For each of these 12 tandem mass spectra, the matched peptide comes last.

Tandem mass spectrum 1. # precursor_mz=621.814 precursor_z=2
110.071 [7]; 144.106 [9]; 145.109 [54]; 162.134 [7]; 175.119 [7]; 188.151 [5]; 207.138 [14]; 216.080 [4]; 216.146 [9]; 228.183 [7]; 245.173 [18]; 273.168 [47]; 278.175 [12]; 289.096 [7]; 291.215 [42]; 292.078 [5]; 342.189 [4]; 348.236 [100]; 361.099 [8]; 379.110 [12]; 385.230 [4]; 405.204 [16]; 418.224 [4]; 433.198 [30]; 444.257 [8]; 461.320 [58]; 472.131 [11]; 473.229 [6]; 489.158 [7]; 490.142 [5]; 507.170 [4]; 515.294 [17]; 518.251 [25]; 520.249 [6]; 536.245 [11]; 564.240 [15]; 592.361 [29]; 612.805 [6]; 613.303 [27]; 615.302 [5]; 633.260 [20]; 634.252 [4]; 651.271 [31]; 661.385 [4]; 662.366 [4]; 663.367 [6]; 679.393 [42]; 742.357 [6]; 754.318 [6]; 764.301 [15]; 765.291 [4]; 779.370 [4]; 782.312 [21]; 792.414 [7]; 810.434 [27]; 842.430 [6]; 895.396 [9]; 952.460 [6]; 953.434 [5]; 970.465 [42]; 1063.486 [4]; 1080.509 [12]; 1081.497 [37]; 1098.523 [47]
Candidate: [iTRAQ4plex]-QC[Carbamidomethyl]MSMLGK[iTRAQ4plex]
Certainty: 99%
Modified residues: an iTRAQ 4-plex tag on the N-terminus, carbamidomethylation on C2 and an iTRAQ 4-plex tag on K8; Chemical formula: C45[13C]6H91N13[15N]2O14S3; Share of listed intensity explained: 69%; Observed mass: 1241.613 Da
Identified fragments:
mz,ion
145.109,whole tag
245.173,a1
273.168,b1
291.215,y1
292.078,int C[Carbamidomethyl]M
348.236,y2
361.099,int C[Carbamidomethyl]MS-18
379.110,int C[Carbamidomethyl]MS
405.204,a2
433.198,b2
461.320,y3
536.245,a3
564.240,b3
592.361,y4
612.805,p-18^2
613.303,p-17^2
633.260,b4-18
651.271,b4
661.385,y5-18
662.366,y5-17
679.393,y5
754.318,a5
764.301,b5-18
765.291,b5-17
782.312,b5
810.434,y6
895.396,b6
952.460,y7-18
953.434,y7-17
970.465,y7

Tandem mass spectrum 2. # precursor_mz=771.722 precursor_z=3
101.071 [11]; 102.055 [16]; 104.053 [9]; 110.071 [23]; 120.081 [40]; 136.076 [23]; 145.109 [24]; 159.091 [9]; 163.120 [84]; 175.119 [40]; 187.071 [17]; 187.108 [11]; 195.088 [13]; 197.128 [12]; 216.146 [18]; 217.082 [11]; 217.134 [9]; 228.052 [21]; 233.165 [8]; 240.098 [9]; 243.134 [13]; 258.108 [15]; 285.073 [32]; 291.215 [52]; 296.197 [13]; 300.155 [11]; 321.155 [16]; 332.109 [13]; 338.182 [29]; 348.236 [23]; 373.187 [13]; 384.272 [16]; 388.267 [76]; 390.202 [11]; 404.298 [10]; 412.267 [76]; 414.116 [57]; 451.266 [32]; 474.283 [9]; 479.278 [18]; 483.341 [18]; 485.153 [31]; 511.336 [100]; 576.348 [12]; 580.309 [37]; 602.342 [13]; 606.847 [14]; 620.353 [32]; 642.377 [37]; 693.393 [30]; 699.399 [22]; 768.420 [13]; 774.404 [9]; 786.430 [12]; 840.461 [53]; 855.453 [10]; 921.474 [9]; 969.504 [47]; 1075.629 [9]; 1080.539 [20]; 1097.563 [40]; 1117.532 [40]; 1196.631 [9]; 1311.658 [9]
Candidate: [iTRAQ4plex]-APVVMGSSEDVQEFLEIYR
Certainty: 99%
Modified residues: an iTRAQ 4-plex tag on the N-terminus; Chemical formula: C100[13C]3H161N24[15N]O33S; Share of listed intensity explained: 60%; Observed mass: 2312.144 Da
Identified fragments:
mz,ion
101.071,imm(Q)
102.055,imm(E)
104.053,imm(M)
120.081,imm(F)
136.076,imm(Y)
145.109,whole tag
175.119,y1
197.128,int PV
216.146,b1
217.082,int SE
240.098,int QE-18
243.134,int LE
258.108,int QE
296.197,int PVV
321.155,y2-17
332.109,int SED
338.182,y2
384.272,a3
390.202,int EFL
412.267,b3
451.266,y3
483.341,a4
511.336,b4
580.309,y4
642.377,b5
693.393,y5
699.399,b6
768.420,b7-18
786.430,b7
840.461,y6
855.453,b8-18
969.504,y7
1080.539,y8-17
1097.563,y8
1117.532,b10
1196.631,y9
1311.658,y10

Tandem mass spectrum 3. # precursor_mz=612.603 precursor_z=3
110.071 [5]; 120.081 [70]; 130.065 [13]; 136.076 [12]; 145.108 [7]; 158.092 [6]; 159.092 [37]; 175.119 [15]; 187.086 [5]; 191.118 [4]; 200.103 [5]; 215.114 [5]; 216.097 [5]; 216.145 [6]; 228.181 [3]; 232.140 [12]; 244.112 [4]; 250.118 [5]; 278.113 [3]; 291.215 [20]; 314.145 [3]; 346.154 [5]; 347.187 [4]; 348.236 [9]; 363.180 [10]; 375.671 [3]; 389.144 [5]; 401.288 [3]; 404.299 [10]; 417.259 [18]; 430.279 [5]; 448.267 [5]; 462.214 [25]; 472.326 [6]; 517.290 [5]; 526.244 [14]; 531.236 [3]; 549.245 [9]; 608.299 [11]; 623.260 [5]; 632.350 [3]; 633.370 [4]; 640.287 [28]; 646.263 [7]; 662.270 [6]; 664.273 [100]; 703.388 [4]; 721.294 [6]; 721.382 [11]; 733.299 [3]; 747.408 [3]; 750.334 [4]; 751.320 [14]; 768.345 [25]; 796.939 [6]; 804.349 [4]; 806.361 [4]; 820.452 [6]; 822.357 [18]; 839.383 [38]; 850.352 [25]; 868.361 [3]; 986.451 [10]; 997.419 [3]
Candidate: [iTRAQ4plex]-AMDSDWFAQNYMGR
Certainty: 99%
Modified residues: an iTRAQ 4-plex tag on the N-terminus; Chemical formula: C77[13C]3H114N21[15N]O24S2; Share of listed intensity explained: 73%; Observed mass: 1834.787 Da
Identified fragments:
mz,ion
120.081,imm(F)
136.076,imm(Y)
145.108,whole tag
158.092,y1-17
159.092,imm(W)
175.119,y1
200.103,int AQ
215.114,y2-17
216.145,b1
232.140,y2
250.118,int NY-28
278.113,int NY
314.145,int AQN
346.154,y3-17
347.187,b2
363.180,y3
389.144,int SDW
462.214,b3
526.244,y4
531.236,b4-18
549.245,b4
623.260,y5-17
640.287,y5
646.263,b5-18
664.273,b5
751.320,y6-17
768.345,y6
822.357,y7-17
839.383,y7
850.352,b6
986.451,y8
997.419,b7

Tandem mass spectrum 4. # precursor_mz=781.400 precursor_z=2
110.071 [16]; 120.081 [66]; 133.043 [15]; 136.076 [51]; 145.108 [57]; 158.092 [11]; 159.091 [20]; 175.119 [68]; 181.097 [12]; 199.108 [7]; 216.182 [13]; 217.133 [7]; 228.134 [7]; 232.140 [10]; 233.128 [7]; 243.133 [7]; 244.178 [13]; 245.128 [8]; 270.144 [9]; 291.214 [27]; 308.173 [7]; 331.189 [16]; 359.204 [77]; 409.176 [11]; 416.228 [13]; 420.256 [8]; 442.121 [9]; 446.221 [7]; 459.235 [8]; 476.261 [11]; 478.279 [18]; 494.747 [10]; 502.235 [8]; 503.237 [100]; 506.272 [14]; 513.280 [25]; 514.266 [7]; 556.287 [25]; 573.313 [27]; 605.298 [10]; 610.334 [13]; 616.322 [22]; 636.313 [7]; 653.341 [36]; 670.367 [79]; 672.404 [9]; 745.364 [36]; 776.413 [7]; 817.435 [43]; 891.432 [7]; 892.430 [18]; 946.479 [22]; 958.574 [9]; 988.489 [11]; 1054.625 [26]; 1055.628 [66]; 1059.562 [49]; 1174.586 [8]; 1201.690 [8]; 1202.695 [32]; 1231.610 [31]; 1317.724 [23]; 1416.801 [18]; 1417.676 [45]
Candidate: [iTRAQ4plex]-WGDIEFPPPFGR
Certainty: 99%
Modified residues: an iTRAQ 4-plex tag on the N-terminus; Chemical formula: C73[13C]3H104N17[15N]O18; Share of listed intensity explained: 54%; Observed mass: 1560.785 Da
Identified fragments:
mz,ion
120.081,imm(F)
145.108,whole tag
158.092,y1-17
159.091,imm(W)
175.119,y1
217.133,int FP-28
232.140,y2
243.133,int IE
245.128,int FP
331.189,b1
459.235,y4-17
476.261,y4
503.237,b3
556.287,y5-17
573.313,y5
616.322,b4
653.341,y6-17
670.367,y6
745.364,b5
817.435,y7
892.430,b6
946.479,y8
1059.562,y9
1174.586,y10
1231.610,y11

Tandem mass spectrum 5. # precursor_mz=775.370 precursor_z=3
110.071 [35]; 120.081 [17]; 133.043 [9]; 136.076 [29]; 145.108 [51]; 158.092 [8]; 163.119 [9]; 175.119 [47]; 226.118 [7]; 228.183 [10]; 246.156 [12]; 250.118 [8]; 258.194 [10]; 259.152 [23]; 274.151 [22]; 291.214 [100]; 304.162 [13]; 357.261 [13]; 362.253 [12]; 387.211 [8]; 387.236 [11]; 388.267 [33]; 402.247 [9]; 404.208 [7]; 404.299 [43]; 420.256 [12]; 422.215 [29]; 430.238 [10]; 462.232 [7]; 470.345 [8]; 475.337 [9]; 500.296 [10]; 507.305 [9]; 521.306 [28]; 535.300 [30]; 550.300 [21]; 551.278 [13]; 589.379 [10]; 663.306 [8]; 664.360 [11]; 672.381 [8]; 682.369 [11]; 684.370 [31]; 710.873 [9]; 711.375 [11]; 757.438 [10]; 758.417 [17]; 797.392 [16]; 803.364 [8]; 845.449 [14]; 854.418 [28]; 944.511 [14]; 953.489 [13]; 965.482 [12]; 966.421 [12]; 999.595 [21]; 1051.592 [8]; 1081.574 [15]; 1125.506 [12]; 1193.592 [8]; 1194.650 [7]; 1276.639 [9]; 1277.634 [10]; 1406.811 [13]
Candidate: [iTRAQ4plex]-NYIFDGVM[Oxidation]VC[Carbamidomethyl]SGHYTEK[iTRAQ4plex]
Certainty: 99%
Modified residues: an iTRAQ 4-plex tag on the N-terminus, oxidation on M8, carbamidomethylation on C10 and an iTRAQ 4-plex tag on K17; Chemical formula: C97[13C]6H154N24[15N]2O31S2; Share of listed intensity explained: 48%; Observed mass: 2323.088 Da
Identified fragments:
mz,ion
110.071,imm(H)
120.081,imm(F)
133.043,imm(C(cam))
136.076,imm(Y)
145.108,whole tag
259.152,b1
291.214,y1
402.247,y2-18
404.208,b2-18
420.256,y2
422.215,b2
507.305,a3
521.306,y3
535.300,b3
664.360,b4-18
682.369,b4
684.370,y4
797.392,b5
854.418,b6
953.489,b7
965.482,y7
1125.506,y8

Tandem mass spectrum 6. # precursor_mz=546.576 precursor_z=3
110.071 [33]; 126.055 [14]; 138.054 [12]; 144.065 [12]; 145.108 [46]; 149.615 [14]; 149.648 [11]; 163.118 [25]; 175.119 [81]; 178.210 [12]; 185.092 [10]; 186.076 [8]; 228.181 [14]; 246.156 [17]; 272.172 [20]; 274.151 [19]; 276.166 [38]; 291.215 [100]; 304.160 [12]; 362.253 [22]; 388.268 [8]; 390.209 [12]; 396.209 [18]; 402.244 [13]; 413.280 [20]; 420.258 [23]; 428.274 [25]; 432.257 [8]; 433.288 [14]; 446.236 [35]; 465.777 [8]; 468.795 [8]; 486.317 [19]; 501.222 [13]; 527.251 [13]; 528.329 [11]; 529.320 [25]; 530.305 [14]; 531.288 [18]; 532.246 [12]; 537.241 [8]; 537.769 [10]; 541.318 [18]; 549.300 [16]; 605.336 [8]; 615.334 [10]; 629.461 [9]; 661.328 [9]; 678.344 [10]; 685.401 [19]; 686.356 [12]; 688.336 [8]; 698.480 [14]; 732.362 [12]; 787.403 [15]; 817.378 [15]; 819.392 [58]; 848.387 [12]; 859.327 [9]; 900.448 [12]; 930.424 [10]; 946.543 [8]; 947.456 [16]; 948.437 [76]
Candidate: [iTRAQ4plex]-HNMC[Carbamidomethyl]GDTEEEK[iTRAQ4plex]
Certainty: 99%
Modified residues: an iTRAQ 4-plex tag on the N-terminus, carbamidomethylation on C4 and an iTRAQ 4-plex tag on K11; Chemical formula: C59[13C]6H104N18[15N]2O25S2; Share of listed intensity explained: 24%; Observed mass: 1636.706 Da
Identified fragments:
mz,ion
110.071,imm(H)
145.108,whole tag
291.215,y1
396.209,b2
402.244,y2-18
420.258,y2
527.251,b3
531.288,y3-18
549.300,y3
678.344,y4
859.327,b6

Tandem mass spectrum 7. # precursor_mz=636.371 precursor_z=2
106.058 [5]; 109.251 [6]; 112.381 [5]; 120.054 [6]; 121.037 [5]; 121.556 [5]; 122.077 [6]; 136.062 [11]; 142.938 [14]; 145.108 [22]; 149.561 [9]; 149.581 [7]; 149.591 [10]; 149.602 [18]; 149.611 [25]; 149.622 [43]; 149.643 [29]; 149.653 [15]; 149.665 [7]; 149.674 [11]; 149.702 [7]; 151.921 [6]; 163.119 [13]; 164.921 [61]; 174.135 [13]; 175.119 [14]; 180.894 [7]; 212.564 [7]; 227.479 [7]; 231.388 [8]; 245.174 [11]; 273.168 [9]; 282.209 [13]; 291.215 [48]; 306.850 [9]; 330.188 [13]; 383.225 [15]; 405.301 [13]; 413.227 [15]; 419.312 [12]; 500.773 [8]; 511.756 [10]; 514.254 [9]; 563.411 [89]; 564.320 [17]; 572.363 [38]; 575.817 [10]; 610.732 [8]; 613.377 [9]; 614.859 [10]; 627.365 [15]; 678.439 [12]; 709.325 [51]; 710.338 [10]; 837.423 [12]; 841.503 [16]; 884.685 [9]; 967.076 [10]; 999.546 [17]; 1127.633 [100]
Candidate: [iTRAQ4plex]-GAGTYDK[iTRAQ4plex]K[iTRAQ4plex]
Certainty: 99%
Modified residues: an iTRAQ 4-plex tag on the N-terminus, an iTRAQ 4-plex tag on K7 and an iTRAQ 4-plex tag on K8; Chemical formula: C48[13C]9H94N13[15N]3O16; Share of listed intensity explained: 31%; Observed mass: 1270.727 Da
Identified fragments:
mz,ion
145.108,whole tag
174.135,a1
245.174,a2
273.168,b2
291.215,y1
330.188,b3
413.227,b4-18
563.411,y2
627.365,p-18^2
678.439,y3
709.325,b6
841.503,y4

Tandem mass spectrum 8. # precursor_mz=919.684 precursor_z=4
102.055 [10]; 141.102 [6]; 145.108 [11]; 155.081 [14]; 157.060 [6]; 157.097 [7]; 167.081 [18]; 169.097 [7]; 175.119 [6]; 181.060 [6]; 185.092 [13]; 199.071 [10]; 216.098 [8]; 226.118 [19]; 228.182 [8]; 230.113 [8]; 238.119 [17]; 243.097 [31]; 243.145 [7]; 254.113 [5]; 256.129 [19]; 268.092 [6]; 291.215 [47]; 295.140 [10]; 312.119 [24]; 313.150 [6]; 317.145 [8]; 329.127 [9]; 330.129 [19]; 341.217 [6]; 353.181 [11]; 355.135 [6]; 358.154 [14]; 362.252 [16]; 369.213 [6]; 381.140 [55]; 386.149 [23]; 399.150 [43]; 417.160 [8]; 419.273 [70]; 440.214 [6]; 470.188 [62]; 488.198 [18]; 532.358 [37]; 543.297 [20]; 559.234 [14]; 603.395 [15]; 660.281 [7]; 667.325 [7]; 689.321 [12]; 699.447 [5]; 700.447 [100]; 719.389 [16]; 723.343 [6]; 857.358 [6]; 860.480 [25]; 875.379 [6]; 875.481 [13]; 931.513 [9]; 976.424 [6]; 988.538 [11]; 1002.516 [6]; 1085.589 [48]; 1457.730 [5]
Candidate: [Acetyl]-AESSAATQSPSVSSSSSGAEPSALGGGGGSPGAC[Carbamidomethyl]PALGAK[iTRAQ4plex]
Certainty: 90%
Modified residues: acetylation on the N-terminus, carbamidomethylation on C34 and an iTRAQ 4-plex tag on K40; Chemical formula: C146[13C]3H243N44[15N]O61S; Share of listed intensity explained: 79%; Observed mass: 3674.707 Da
Identified fragments:
mz,ion
102.055,imm(E)
141.102,int PA-28
145.108,whole tag
155.081,int PG
157.097,int SP-28
167.081,int SP-18
169.097,int PA
185.092,int SP
216.098,int QS
226.118,int PGA
230.113,int TQ
238.119,int PSA-18
243.097,b2
256.129,int PSA
291.215,y1
295.140,int QSP-18
312.119,b3-18
313.150,int QSP
317.145,int TQS
329.127,int AC[Carbamidomethyl]P
330.129,b3
362.252,y2
369.213,int PSAL
386.149,int PGAC[Carbamidomethyl]
399.150,b4-18
417.160,b4
419.273,y3
470.188,b5-18
488.198,b5
532.358,y4
543.297,y10^2
559.234,b6
603.395,y5
660.281,b7
700.447,y6
857.358,b9-18
860.480,y7
875.379,b9
931.513,y8
988.538,y9
1085.589,y10
1457.730,y16

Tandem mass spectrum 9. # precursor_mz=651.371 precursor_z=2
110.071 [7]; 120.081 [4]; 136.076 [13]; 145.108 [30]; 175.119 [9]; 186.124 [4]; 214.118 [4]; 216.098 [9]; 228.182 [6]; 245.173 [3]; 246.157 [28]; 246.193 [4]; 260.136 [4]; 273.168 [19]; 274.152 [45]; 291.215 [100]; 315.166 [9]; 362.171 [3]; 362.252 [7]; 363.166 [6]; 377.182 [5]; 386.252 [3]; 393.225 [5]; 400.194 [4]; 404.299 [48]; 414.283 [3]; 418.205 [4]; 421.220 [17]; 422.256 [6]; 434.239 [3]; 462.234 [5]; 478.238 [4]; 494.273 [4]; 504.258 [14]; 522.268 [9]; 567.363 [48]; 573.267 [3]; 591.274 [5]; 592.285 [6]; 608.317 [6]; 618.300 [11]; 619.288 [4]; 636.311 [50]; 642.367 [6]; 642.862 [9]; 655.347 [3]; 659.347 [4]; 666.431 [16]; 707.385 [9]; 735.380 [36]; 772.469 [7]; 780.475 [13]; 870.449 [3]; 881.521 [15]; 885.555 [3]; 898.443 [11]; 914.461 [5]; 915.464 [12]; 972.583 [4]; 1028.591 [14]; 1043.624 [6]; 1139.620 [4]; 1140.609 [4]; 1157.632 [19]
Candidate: [iTRAQ4plex]-EFTNVYIK[iTRAQ4plex]
Certainty: 99%
Modified residues: an iTRAQ 4-plex tag on the N-terminus and an iTRAQ 4-plex tag on K8; Chemical formula: C56[13C]6H96N12[15N]2O16; Share of listed intensity explained: 78%; Observed mass: 1300.727 Da
Identified fragments:
mz,ion
120.081,imm(F)
136.076,imm(Y)
145.108,whole tag
186.124,int NV-28
214.118,int NV
216.098,int TN
246.157,a1
274.152,b1
291.215,y1
315.166,int TNV
363.166,int FTN
377.182,int NVY
393.225,a2
404.299,y2
421.220,b2
462.234,int FTNV
494.273,a3
504.258,b3-18
522.268,b3
567.363,y3
608.317,a4
618.300,b4-18
619.288,b4-17
636.311,b4
642.367,p-18^2
642.862,p-17^2
666.431,y4
707.385,a5
735.380,b5
780.475,y5
870.449,a6
881.521,y6
898.443,b6
1028.591,y7

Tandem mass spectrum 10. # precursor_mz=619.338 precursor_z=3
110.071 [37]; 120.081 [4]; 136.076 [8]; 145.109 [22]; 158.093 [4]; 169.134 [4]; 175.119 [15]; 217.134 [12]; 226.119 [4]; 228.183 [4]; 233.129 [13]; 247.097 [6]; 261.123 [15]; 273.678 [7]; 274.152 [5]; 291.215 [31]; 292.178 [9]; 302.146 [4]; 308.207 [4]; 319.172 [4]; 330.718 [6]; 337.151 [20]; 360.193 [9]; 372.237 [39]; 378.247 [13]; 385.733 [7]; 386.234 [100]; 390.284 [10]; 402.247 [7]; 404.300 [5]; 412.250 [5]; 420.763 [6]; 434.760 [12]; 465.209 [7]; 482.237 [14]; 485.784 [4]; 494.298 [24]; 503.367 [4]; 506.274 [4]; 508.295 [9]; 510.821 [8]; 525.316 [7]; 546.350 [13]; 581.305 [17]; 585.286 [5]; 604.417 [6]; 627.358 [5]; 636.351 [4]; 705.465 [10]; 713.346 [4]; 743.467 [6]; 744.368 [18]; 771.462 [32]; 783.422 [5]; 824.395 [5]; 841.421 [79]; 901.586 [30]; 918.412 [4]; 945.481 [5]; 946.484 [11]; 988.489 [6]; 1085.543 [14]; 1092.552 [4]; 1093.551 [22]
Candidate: [iTRAQ4plex]-EK[iTRAQ4plex]PQPFPYVYGSR
Certainty: 99%
Modified residues: an iTRAQ 4-plex tag on the N-terminus and an iTRAQ 4-plex tag on K2; Chemical formula: C82[13C]6H130N20[15N]2O22; Share of listed intensity explained: 54%; Observed mass: 1854.992 Da
Identified fragments:
mz,ion
120.081,imm(F)
136.076,imm(Y)
145.109,whole tag
158.093,y1-17
175.119,y1
226.119,int PQ
233.129,int PY-28
261.123,int PY
273.678,b2^2
274.152,b1
302.146,y3-17
319.172,y3
360.193,int PYV
386.234,b4^2
434.760,b5^2
465.209,y4-17
482.237,y4
508.295,b6^2
546.350,b2
581.305,y5
743.467,a4
744.368,y6
771.462,b4
783.422,y12-17^2
824.395,y7-17
841.421,y7
988.489,y8
1085.543,y9

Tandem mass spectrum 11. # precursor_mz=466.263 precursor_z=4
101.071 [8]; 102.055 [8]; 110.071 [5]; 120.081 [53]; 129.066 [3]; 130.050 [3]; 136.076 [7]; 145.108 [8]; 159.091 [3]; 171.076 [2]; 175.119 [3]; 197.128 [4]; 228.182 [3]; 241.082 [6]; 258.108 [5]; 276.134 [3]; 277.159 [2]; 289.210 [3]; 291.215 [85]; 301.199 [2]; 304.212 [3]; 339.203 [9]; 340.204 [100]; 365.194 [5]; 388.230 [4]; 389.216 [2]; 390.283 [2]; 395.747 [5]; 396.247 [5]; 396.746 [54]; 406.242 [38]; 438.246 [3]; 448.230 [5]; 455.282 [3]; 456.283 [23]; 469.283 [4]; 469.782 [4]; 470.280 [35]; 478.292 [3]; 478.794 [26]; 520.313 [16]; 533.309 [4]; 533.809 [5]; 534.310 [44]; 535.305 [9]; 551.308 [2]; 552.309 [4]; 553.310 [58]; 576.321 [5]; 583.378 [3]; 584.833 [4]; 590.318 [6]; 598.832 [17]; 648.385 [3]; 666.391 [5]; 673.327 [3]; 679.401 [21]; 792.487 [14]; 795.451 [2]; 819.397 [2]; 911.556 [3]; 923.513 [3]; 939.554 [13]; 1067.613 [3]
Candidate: [iTRAQ4plex]-FK[iTRAQ4plex]DIFQEIFDK[iTRAQ4plex]
Certainty: 99%
Modified residues: an iTRAQ 4-plex tag on the N-terminus, an iTRAQ 4-plex tag on K2 and an iTRAQ 4-plex tag on K11; Chemical formula: C81[13C]9H136N17[15N]3O22; Share of listed intensity explained: 75%; Observed mass: 1861.023 Da
Identified fragments:
mz,ion
101.071,imm(Q)
102.055,imm(E)
120.081,imm(F)
145.108,whole tag
258.108,int QE
276.134,int FQ
277.159,y3^2
291.215,y1
340.204,b3^2
388.230,y2-18
389.216,y2-17
396.746,b4^2
406.242,y2
470.280,b5^2
534.310,b6^2
535.305,y3-18
553.310,y3
590.318,b7-17^2
598.832,b7^2
648.385,y4-18
666.391,y4
679.401,b3
792.487,b4
911.556,a5
939.554,b5
1067.613,b6

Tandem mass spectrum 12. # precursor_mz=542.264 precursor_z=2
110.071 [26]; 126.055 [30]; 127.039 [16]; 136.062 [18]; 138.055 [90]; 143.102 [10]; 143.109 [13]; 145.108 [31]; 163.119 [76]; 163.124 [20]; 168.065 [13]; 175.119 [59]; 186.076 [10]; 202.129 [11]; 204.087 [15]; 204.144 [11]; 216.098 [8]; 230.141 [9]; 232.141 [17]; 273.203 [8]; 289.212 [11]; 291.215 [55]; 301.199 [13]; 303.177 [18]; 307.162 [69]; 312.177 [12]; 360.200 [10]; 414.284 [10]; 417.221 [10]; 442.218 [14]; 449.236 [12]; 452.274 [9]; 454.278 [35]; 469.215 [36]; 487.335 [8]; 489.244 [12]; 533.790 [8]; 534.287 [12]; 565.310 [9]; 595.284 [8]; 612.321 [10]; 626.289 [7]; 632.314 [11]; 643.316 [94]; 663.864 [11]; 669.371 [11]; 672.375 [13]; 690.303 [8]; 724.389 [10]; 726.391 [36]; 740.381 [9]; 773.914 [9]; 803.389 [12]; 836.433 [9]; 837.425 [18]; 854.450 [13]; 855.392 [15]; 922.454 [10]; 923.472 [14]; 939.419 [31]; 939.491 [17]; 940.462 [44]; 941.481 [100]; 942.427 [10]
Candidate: [iTRAQ4plex]-SQEYEQR
Certainty: 90%
Modified residues: an iTRAQ 4-plex tag on the N-terminus; Chemical formula: C42[13C]3H70N13[15N]O17; Share of listed intensity explained: 12%; Observed mass: 1082.513 Da
Identified fragments:
mz,ion
145.108,whole tag
175.119,y1
204.144,a1
232.141,b1
303.177,y2
360.200,b2
489.244,b3
595.284,y4

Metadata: This one is from Mus musculus. Experimental condition: material: sperm; itraq mix: Cmtm4 knockout and wild type. Digest: trypsin. Mass spectrometer used: Q Exactive.